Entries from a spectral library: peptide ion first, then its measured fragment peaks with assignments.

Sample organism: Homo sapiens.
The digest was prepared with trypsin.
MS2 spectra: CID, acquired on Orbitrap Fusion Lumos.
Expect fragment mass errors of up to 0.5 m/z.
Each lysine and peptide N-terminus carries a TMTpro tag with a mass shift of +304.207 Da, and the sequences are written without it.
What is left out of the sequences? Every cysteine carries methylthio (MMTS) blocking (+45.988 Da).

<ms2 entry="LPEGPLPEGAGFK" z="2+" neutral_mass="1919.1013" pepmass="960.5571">
<data>
  <peak MZ="287.23" y="1.3"/>
  <peak MZ="305.29" y="5.3"/>
  <peak MZ="375.23" y="2.1"/>
  <peak MZ="390.41" y="5.2" annotation="a1"/>
  <peak MZ="391.65" y="1.9"/>
  <peak MZ="417.45" y="1.4"/>
  <peak MZ="418.26" y="39.1" annotation="b1"/>
  <peak MZ="419.21" y="5.0" annotation="b1 isotope"/>
  <peak MZ="449.47" y="1.6"/>
  <peak MZ="451.38" y="4.7" annotation="y1"/>
  <peak MZ="463.10" y="1.6"/>
  <peak MZ="485.65" y="1.8"/>
  <peak MZ="505.32" y="3.1" annotation="y7++"/>
  <peak MZ="517.33" y="1.2"/>
  <peak MZ="543.14" y="1.5"/>
  <peak MZ="588.97" y="2.0"/>
  <peak MZ="598.38" y="2.2" annotation="y2"/>
  <peak MZ="599.35" y="1.4"/>
  <peak MZ="610.33" y="1.4"/>
  <peak MZ="640.89" y="1.3"/>
  <peak MZ="644.40" y="16.9" annotation="b3"/>
  <peak MZ="655.44" y="7.1" annotation="y3"/>
  <peak MZ="678.25" y="1.9"/>
  <peak MZ="693.30" y="1.3"/>
  <peak MZ="694.47" y="1.2"/>
  <peak MZ="701.38" y="5.6" annotation="b4"/>
  <peak MZ="703.39" y="1.9"/>
  <peak MZ="706.53" y="1.2"/>
  <peak MZ="719.45" y="1.3"/>
  <peak MZ="720.28" y="1.7"/>
  <peak MZ="722.51" y="2.9"/>
  <peak MZ="723.36" y="1.9"/>
  <peak MZ="726.34" y="4.3" annotation="y4"/>
  <peak MZ="740.39" y="2.6"/>
  <peak MZ="752.08" y="29.5" annotation="y12++"/>
  <peak MZ="759.66" y="2.4"/>
  <peak MZ="783.43" y="13.8" annotation="y5"/>
  <peak MZ="784.64" y="1.3"/>
  <peak MZ="798.96" y="2.1"/>
  <peak MZ="808.41" y="1.2"/>
  <peak MZ="809.66" y="1.3"/>
  <peak MZ="813.41" y="2.3"/>
  <peak MZ="846.50" y="1.2"/>
  <peak MZ="849.52" y="2.1"/>
  <peak MZ="864.50" y="1.5"/>
  <peak MZ="871.40" y="1.9"/>
  <peak MZ="872.52" y="1.8"/>
  <peak MZ="878.48" y="1.3"/>
  <peak MZ="883.51" y="1.9"/>
  <peak MZ="904.98" y="1.4"/>
  <peak MZ="910.93" y="1.3"/>
  <peak MZ="911.60" y="18.9" annotation="b6"/>
  <peak MZ="912.61" y="7.7"/>
  <peak MZ="915.62" y="2.2"/>
  <peak MZ="916.45" y="6.8"/>
  <peak MZ="930.51" y="4.7"/>
  <peak MZ="939.05" y="1.2"/>
  <peak MZ="942.65" y="6.6"/>
  <peak MZ="951.74" y="6.2" annotation="p-H2O++"/>
  <peak MZ="973.19" y="1.2"/>
  <peak MZ="1008.49" y="2.9" annotation="b7"/>
  <peak MZ="1009.58" y="44.6" annotation="y7"/>
  <peak MZ="1010.47" y="8.1" annotation="y7 isotope"/>
  <peak MZ="1049.58" y="2.5"/>
  <peak MZ="1052.45" y="2.8"/>
  <peak MZ="1122.61" y="3.4" annotation="y8"/>
  <peak MZ="1137.64" y="7.2" annotation="b8"/>
  <peak MZ="1138.61" y="1.3" annotation="b8 isotope"/>
  <peak MZ="1179.62" y="4.3"/>
  <peak MZ="1180.54" y="1.8"/>
  <peak MZ="1184.63" y="1.3"/>
  <peak MZ="1194.75" y="2.5" annotation="b9"/>
  <peak MZ="1219.72" y="7.4" annotation="y9"/>
  <peak MZ="1265.83" y="6.9" annotation="b10"/>
  <peak MZ="1266.86" y="1.5" annotation="b10 isotope"/>
  <peak MZ="1268.26" y="1.5"/>
  <peak MZ="1276.71" y="27.0" annotation="y10"/>
  <peak MZ="1277.64" y="6.0" annotation="y10 isotope"/>
  <peak MZ="1309.53" y="2.3"/>
  <peak MZ="1322.65" y="2.5" annotation="b11"/>
  <peak MZ="1380.73" y="2.0"/>
  <peak MZ="1405.77" y="2.3" annotation="y11"/>
  <peak MZ="1469.81" y="4.4" annotation="b12"/>
  <peak MZ="1470.76" y="2.9" annotation="b12 isotope"/>
  <peak MZ="1484.78" y="2.0"/>
  <peak MZ="1485.83" y="2.7" annotation="y12-NH3"/>
  <peak MZ="1493.87" y="1.4"/>
  <peak MZ="1501.84" y="3.8"/>
  <peak MZ="1502.84" y="100.0" annotation="y12"/>
  <peak MZ="1503.87" y="26.9" annotation="y12 isotope"/>
  <peak MZ="1505.24" y="3.6"/>
  <peak MZ="1690.95" y="3.0"/>
  <peak MZ="1758.94" y="2.4"/>
  <peak MZ="1760.00" y="9.5"/>
  <peak MZ="1761.05" y="8.7"/>
  <peak MZ="1762.03" y="5.0"/>
  <peak MZ="1762.97" y="4.2"/>
  <peak MZ="1764.02" y="9.1"/>
  <peak MZ="1764.89" y="1.5"/>
  <peak MZ="1765.98" y="1.9"/>
</data>
</ms2>
Posterior probability: 99%